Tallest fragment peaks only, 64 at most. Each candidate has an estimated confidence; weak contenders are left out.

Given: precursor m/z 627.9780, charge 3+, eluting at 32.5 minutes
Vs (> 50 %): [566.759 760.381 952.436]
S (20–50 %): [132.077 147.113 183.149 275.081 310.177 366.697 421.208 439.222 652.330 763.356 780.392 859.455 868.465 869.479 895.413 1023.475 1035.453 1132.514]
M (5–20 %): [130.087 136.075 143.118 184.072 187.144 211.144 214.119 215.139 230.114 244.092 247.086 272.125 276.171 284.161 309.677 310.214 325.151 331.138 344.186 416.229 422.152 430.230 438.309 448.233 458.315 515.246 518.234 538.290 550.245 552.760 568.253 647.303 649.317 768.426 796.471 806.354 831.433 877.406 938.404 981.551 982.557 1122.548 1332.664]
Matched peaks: y(1) +K = 147.11; y(2) +Y = 310.18; y(3) +E = 439.22; y(4) +V = 538.29; y(5) +N = 652.33; y(6) +Q = 780.39; y(7) +D = 895.41; y(8) +G = 952.44; y(9) +A = 1023.48; y(10) +V = 1122.55; y(12) +PI = 1332.66; b(2) +(+57.02)-GC(+57.02) = 275.08; b(3) +F = 422.15; b(4) +K = 550.25; b(5) +P = 647.30; b(6) +I = 760.38; b(7) +V = 859.46; b(7) 2+ = 430.23; y(1)-NH3 = 130.09; y(3)-H2O = 421.21; y(6)-NH3 = 763.36; y(7)-H2O = 877.41; y(10)-H2O 2+ = 552.76; a(2) = 247.09; PI-CO internal = 183.15; PI internal = 211.14; NV internal = 214.12; DQ internal = 244.09; FK internal = 276.17; PIV internal = 310.21; KPIV internal = 438.31; imm(Y) = 136.08
Call: (+57.02)-GC(+57.02)FKPIVAGDQNVEYK
Certainty: very likely
Next best: none found
PTMs: carbamidomethylation on the N-terminus and carbamidomethylation on C2; Elemental formula: C83H128N22O26S; Mass error: +1.6 ppm; Explained intensity: 56%; Bond coverage: 14 of 15; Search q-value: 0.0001; Residues whose order the peaks leave open: G1-C2

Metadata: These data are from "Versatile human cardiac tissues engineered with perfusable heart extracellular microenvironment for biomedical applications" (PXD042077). The sample under study is from Sus scrofa domesticus. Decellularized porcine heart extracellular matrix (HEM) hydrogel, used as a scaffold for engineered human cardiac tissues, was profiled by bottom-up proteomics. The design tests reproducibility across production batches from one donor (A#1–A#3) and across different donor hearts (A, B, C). Sample conditions: material: decellularized heart extracellular matrix hydrogel. Enzymatic digestion was performed using trypsin. MS2 spectra: HCD, acquired on Q Exactive HF.